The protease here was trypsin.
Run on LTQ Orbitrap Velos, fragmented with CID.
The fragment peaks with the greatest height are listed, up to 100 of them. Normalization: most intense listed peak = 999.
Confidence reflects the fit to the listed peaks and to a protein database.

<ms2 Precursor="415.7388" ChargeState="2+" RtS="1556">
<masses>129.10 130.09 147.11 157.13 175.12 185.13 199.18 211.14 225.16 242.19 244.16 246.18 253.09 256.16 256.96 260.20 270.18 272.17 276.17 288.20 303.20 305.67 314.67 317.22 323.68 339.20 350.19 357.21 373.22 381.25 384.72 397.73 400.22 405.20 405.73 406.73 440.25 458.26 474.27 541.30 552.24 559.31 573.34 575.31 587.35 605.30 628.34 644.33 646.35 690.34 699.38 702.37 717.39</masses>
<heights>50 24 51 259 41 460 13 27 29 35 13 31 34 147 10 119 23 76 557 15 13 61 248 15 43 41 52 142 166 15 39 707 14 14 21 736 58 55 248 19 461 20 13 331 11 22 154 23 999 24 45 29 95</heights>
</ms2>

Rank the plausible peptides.
IAATTTPR
Estimated probability: 99%
Not ruled out: none

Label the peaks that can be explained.
175.12 y_1, 272.17 y_2, 373.22 y_3, 474.27 y_4, 575.31 y_5, 646.35 y_6, 323.68 y_6^2, 717.39 y_7, 185.13 b_2, 256.16 b_3, 357.21 b_4, 458.26 b_5, 559.31 b_6, 628.34 y_6-H2O, 314.67 y_6-H2O^2, 699.38 y_7-H2O, 350.19 y_7-H2O^2, 339.20 b_4-H2O, 440.25 b_5-H2O, 541.30 b_6-H2O, 157.13 a_2, 406.73 prec-H2O^2

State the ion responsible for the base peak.
The signal at m/z 646.35 corresponds to y_6, namely the last 6 residues (ATTTPR), charge 1+.